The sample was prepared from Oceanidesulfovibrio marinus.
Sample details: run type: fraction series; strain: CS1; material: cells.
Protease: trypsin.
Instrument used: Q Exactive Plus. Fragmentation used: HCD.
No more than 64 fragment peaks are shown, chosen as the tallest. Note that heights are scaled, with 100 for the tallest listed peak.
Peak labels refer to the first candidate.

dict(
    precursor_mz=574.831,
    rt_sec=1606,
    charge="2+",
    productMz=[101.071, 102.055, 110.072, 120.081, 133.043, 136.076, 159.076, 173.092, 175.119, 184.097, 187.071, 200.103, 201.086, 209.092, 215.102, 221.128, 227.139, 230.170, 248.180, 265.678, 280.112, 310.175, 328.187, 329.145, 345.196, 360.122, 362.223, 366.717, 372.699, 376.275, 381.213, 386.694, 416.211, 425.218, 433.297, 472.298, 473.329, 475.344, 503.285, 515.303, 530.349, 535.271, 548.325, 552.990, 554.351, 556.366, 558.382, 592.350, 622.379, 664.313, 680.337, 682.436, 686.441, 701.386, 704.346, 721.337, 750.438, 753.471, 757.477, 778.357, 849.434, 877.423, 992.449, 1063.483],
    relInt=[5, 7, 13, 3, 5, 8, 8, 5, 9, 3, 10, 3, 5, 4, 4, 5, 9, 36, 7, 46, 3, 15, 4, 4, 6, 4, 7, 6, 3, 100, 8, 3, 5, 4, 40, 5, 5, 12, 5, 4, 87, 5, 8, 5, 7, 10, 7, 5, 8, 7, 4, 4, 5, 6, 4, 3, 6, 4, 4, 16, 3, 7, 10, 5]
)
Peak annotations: imm. Q at 101.071, b2 at 227.139, tag ion at 230.170, b3-H2O at 310.175, b3 at 328.187, y1 at 376.275, b4-H2O at 381.213, y2 at 475.344, y3-CH4SO at 558.382, y3 at 622.379, y4-CH4SO at 686.441, y4 at 750.438, y5-CH4SO at 757.477
Proposed sequence: [+42.0106]-AITAQM[+15.9949]VK[+229.1629] 0.99
Mods: acetylation on the N-terminus, oxidation on M6 and a TMT 6/10/11-plex tag on K8
Chemical formula: C47[13C]4H90N11[15N]O15S
Calculated mass: 1147.6474 Da
Intensity explained: 33%
Backbone bonds with an ion: 6 of 7
Taxon: Oceanidesulfovibrio marinus